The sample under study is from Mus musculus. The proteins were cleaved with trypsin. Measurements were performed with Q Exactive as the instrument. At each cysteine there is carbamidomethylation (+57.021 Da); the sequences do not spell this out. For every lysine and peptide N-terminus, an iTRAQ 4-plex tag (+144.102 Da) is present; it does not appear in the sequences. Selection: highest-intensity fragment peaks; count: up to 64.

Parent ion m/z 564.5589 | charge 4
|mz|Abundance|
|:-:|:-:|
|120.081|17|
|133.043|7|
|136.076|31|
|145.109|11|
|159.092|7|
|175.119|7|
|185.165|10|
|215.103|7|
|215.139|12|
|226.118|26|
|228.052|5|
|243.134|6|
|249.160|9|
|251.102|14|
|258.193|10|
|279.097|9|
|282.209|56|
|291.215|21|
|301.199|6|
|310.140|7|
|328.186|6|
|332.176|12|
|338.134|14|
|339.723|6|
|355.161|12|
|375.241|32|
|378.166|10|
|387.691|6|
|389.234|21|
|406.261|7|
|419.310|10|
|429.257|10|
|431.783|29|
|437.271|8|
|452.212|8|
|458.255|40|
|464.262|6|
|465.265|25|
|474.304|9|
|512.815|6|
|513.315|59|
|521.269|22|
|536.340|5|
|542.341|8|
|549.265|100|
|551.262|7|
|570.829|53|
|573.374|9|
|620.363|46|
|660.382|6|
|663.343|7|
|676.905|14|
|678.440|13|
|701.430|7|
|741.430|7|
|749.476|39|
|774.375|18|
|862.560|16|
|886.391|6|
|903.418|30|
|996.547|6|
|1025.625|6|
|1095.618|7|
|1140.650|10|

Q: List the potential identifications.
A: LMCPQEIVDYIADKK (99%)

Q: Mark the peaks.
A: 133.043 imm(C(cam)) | 136.076 imm(Y) | 145.109 whole tag | 215.103 VD internal | 215.139 EI-CO internal | 226.118 PQ internal | 243.134 EI internal | 251.102 DY-CO internal | 258.193 b1 | 279.097 DY internal | 282.209 y2(2+) | 291.215 y1 | 328.186 IVD internal | 339.723 y3(2+) | 355.161 PQE internal | 375.241 y4(2+) | 378.166 VDY internal | 389.234 b2 | 431.783 y5(2+) | 513.315 y6(2+) | 521.269 a3 | 549.265 b3 | 570.829 y7(2+) | 620.363 y8(2+) | 676.905 y9(2+) | 678.440 y3 | 741.430 y10(2+) | 749.476 y4 | 774.375 b5 | 862.560 y5 | 886.391 b6-NH3 | 903.418 b6 | 1025.625 y6 | 1140.650 y7